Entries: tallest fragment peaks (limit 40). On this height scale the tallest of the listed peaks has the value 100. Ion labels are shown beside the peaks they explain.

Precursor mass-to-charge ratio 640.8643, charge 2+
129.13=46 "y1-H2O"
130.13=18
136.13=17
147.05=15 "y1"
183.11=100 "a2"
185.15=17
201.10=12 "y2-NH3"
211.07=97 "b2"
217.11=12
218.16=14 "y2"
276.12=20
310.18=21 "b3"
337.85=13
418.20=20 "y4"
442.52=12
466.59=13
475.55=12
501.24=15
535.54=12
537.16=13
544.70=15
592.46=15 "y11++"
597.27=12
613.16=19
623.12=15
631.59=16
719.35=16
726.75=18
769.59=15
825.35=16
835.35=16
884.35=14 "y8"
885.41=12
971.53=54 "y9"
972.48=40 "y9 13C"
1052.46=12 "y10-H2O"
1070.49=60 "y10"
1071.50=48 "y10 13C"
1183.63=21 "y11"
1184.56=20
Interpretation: PLVSDLTHSIAK
Estimated probability: 99%
Cleavages seen: 7 of 11
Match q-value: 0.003
Neutral mass: 1279.714 Da
Peptide ends: one end was not made by the enzyme
Stretches of unproven order: D5-H8, S9-I10

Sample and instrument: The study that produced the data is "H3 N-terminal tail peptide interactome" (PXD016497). Sample origin: Xenopus laevis. Sample conditions: material: egg extract; extract: biotinylated H3.3 N-terminal tail peptide pull-down, streptavidin beads. Proteolytic enzyme: trypsin. Recorded with HCD fragmentation (instrument: Orbitrap Fusion). Fragment masses are of low resolution, good to about 0.5 m/z.